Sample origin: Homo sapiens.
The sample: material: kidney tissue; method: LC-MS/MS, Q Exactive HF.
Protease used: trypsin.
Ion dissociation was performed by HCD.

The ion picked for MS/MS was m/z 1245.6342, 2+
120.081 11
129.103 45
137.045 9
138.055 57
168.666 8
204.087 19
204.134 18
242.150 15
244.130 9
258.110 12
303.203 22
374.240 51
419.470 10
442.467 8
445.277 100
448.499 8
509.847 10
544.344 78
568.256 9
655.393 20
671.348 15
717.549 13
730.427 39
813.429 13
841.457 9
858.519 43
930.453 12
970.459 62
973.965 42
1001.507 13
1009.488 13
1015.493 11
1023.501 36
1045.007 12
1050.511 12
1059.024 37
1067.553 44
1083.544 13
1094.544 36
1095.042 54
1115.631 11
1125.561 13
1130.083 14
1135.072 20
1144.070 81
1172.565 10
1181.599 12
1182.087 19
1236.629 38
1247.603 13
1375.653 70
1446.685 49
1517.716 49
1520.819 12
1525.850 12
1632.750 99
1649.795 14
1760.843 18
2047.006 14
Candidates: {"LQDNVREDLYEAADKWVAAVGK": "almost certain"}
Modified residues: none
Chemical formula: C110H172N30O36
Matched intensity: 75%
Measured neutral mass: 2489.254 Da
Peak assignments: 445.277 [y5]; 1632.750 [b14]; 1144.070 [b20++]; 544.344 [y6]; 1375.653 [b11]; 970.459 [b8]; 1095.042 [b19++ M+1]; 374.240 [y4]; 1446.685 [b12]; 1517.716 [b13]; 129.103 [y1-H2O]; 1067.553 [y19++]; 858.519 [y8]; 973.965 [b16++]; 730.427 [y7]; 1236.629 [precursor-H2O++]; 1059.024 [b18++]; 1023.501 [b17++]; 1094.544 [b19++]; 303.203 [y3]; 1135.072 [b20-H2O++]; 1760.843 [b15]; 204.134 [y2]; 242.150 [b2]; 1083.544 [b9]; 1050.511 [b18-NH3++]; 258.110 [internal AAD]; 1520.819 [y14]; 1115.631 [y11]; 244.130 [internal DK]